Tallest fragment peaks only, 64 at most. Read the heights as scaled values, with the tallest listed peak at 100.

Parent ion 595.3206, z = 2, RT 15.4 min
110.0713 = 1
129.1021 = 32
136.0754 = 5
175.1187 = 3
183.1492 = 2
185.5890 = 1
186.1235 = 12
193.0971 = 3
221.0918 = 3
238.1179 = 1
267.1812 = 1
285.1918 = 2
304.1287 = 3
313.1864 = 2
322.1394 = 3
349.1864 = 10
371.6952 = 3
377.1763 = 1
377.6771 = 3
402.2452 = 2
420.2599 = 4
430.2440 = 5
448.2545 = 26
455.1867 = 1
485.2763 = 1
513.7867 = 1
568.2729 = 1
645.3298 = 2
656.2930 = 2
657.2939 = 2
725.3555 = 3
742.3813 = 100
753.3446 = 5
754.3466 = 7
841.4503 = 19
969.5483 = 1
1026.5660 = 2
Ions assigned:
y1	175.1187
y3	402.2452
y5	645.3298
y6	742.3813
y6++	371.6952
y7	841.4503
y8	969.5483
y8++	485.2763
y9	1026.5660
y9++	513.7867
b2	221.0918
b3	349.1864
b4	448.2545
y6-NH3	725.3555
b4-H2O	430.2440
a2	193.0971
a4	420.2599
internal GK	186.1235
internal GKV	285.1918
internal PNEN	455.1867
internal PNENI	568.2729
Y immonium	136.0754
Candidate: YGKVPNENIR
Certainty: very high
Chemical formula: C52H84N16O16
Precursor error: +1.3 ppm
Bonds covered: 7 of 9
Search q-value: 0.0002
Protein: Histone-lysine N-methyltransferase SMYD1 (SMYD1, Q8NB12)
Organism: Homo sapiens
Neutral mass: 1188.627 Da
Order not fixed by the main ion series: N6-E7, N8-I9

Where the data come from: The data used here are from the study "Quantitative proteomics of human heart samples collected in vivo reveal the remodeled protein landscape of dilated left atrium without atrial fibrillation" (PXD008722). Sample source (organism): Homo sapiens. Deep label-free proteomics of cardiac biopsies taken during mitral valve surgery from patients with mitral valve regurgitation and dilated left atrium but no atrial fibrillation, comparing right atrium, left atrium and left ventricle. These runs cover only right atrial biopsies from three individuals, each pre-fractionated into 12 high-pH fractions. Proteins were digested with trypsin. Acquired on Q Exactive with HCD.